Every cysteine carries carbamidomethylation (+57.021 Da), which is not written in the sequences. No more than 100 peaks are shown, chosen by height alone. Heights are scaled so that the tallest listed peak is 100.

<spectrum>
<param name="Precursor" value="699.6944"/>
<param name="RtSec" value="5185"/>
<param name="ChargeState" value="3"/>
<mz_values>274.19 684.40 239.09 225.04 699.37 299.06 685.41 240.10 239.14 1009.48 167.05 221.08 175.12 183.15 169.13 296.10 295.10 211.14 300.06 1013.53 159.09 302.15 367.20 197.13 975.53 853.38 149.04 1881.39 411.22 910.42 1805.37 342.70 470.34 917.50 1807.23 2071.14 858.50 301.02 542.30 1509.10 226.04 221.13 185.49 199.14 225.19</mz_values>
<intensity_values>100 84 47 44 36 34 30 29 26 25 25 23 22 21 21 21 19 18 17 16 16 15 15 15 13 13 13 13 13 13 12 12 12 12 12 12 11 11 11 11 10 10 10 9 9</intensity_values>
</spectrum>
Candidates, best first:
  GVVEAMHEGVLSGFPVVDVR | highly likely, 90%
PTMs: none
Molecular formula: C93H149N25O28S
Error: -5.3 ppm
Explained intensity: 37%
Backbone bonds with an ion: 7 of 19
Protein: Elongation factor G (fusA, A0A0K2GC98)
Location: 544-563
Stretches of unproven order: G1-E8, S12-F14, P15-D18
Interpreted peaks: 175.12: y1 | 274.19: y2 | 302.15: int. GFP | 342.70: y6++ | 367.20: b4-H2O | 411.22: int. PVVD | 684.40: y6 | 685.41: y6 M+1 | 853.38: b8 | 910.42: b9 | 975.53: y9 | 1009.48: b10

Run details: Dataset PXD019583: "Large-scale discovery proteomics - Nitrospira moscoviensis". Sample species: Nitrospira moscoviensis. Recorded for this sample: run type: fraction series; strain: M-1; genome: NZ_CP011801.1; material: cells; medium: NOB mineral salts medium with nitrite; setting: membrane bioreactor, steady state; extract: soluble protein fraction, high pH reversed-phase fractionated; fraction: high pH fraction 7. Protein cleavage by trypsin. Data acquired on Q Exactive.